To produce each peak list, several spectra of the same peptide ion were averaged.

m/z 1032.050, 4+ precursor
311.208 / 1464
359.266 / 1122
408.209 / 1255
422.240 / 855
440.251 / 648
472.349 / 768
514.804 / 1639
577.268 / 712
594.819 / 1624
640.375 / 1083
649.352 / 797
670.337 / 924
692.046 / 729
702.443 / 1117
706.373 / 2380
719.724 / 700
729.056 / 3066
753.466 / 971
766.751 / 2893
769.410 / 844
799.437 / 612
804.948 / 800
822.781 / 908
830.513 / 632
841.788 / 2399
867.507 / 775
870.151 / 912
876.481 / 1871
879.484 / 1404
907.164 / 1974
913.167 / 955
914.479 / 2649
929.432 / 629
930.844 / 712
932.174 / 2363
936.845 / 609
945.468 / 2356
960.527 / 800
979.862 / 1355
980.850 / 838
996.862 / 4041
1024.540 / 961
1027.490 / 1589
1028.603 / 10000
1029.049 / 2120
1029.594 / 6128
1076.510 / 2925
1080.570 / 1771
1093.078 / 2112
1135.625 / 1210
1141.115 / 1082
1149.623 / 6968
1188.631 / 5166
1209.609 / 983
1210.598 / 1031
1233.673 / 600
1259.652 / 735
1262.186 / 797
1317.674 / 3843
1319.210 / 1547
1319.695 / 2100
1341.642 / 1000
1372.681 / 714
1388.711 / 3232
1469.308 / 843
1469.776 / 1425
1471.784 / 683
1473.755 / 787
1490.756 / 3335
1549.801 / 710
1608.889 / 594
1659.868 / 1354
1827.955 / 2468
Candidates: {"AAVKGNVINLSLGFSHPVDHQLPAGITAEC[Carbamidomethyl]PTQTEIVLK": "99%"}
PTMs: carbamidomethylation on C30
Explained intensity: 60%
Bond coverage: 18 of 38
Source protein: Large ribosomal subunit protein uL6 (rplF, P0AG55)
Residues: 96-134
Ions assigned: y3+ = 359.27, int. PAGIT = 440.25, y4+ = 472.35, y9++ = 514.80, int. PVDHQ = 577.27, y10++ = 594.82, b7+ = 640.38, int. PTQTEI = 670.34, y6+ = 702.44, b21+++ = 729.06, b8+ = 753.47, b22+++ = 766.75, b16++ = 804.95, b24+++ = 822.78, b25+++ = 841.79, b9+ = 867.51, b26+++ = 879.48, b27+++ = 913.17, y17++ = 914.48, b28+++ = 936.85, b19++ = 960.53, b29+++ = 979.86, y9+ = 1028.60, b20++ = 1029.05, y9+ iso1 = 1029.59, b21++ = 1093.08, b22-NH3++ = 1141.12, b22++ = 1149.62, y10+ = 1188.63, b24++ = 1233.67, b25++ = 1262.19, y11+ = 1317.67, y12+ = 1388.71, b16+ = 1608.89, y15+ = 1659.87, y17+ = 1827.96

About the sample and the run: The biological material was derived from Escherichia coli. The spectra were recorded with HCD fragmentation.